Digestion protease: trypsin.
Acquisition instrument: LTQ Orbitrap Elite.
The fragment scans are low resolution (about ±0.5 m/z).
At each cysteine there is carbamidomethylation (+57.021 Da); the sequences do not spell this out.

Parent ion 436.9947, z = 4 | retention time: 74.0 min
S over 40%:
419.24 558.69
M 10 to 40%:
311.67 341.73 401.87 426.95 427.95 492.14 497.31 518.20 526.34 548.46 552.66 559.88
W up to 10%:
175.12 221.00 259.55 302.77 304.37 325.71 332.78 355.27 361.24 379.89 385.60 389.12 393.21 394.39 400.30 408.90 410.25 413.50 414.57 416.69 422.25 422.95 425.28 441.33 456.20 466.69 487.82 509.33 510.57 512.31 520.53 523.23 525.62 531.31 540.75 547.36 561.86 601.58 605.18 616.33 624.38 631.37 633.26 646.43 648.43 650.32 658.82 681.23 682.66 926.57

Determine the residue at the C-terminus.
Arginine, i.e. R.

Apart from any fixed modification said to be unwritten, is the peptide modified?
Negative.

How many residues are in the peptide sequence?
It contains 16 residues.

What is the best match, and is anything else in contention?
APSHGSIIYHPSLLPR
Match probability: 99%

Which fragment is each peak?
| m/z | ion |
|---|---|
| 175.12 | y1 |
| 341.73 | y6^2+ |
| 393.21 | b4 |
| 426.95 | y11-H2O^3+ or y11-NH3^3+ |
| 492.14 | y8^2+ or b14^3+ |
| 497.31 | y13^3+ |
| 526.34 | y14^3+ |
| 548.46 | y9^2+ |
| 558.69 | y15^3+ |
| 624.38 | b12^2+ |
| 648.43 | y11^2+ |
| 650.32 | b7 |
| 926.57 | b9 |

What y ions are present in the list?
y1, y6, y9, y11, y13, y14 and y15.

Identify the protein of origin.
10-formyltetrahydrofolate dehydrogenase (A0A8C0MTK8), residues 118 to 133 (shared; other genes: 8).